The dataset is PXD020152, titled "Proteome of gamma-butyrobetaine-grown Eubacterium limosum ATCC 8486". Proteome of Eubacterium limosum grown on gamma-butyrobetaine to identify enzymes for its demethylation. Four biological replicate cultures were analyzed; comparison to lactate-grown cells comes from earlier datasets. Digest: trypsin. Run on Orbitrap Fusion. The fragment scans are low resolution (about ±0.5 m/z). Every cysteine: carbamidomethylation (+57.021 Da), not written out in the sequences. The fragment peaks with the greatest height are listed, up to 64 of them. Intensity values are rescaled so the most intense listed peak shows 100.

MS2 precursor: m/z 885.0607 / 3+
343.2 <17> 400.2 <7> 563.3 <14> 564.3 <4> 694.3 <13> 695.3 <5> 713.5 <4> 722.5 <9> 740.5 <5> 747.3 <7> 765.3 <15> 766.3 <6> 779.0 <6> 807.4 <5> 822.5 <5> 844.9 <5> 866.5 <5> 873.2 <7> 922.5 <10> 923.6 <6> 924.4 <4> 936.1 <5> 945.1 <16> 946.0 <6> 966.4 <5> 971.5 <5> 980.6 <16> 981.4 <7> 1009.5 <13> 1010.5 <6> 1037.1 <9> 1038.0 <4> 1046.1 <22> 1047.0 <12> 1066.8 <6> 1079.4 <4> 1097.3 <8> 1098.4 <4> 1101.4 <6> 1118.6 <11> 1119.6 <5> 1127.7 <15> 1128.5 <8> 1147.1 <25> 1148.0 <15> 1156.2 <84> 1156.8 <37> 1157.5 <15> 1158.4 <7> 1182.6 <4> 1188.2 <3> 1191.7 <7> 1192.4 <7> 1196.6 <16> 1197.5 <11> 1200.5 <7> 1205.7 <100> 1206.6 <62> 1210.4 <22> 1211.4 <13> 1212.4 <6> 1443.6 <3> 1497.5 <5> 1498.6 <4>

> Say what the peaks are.
m/z 343.2: y3
m/z 400.2: y4
m/z 563.3: y5
m/z 564.3: y5+i
m/z 694.3: y6 or y12^2
m/z 722.5: y13^2
m/z 747.3: b7-H2O
m/z 765.3: b7
m/z 766.3: b7+i
m/z 779.0: y14^2
m/z 807.4: y7
m/z 866.5: b17^2
m/z 922.5: y8
m/z 923.6: y8+i
m/z 945.1: y18^2
m/z 966.4: b10
m/z 971.5: b19-H2O^2
m/z 980.6: b19^2
m/z 1009.5: y9
m/z 1010.5: y9+i
m/z 1037.1: b20-H2O^2
m/z 1046.1: b20^2
m/z 1079.4: b11-H2O
m/z 1097.3: b11
m/z 1098.4: b11+i
m/z 1118.6: b21-H2O^2
m/z 1127.7: b21^2
m/z 1147.1: b22-H2O^2
m/z 1156.2: b22^2
m/z 1192.4: b12-H2O
m/z 1196.6: b23-H2O^2
m/z 1205.7: b23^2
m/z 1210.4: b12
m/z 1211.4: b12+i
m/z 1443.6: y13
m/z 1497.5: b15
m/z 1498.6: b15+i

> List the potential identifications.
* TSMSDGWGGSMIGTEFSDIMYGVPK [confident, 99%]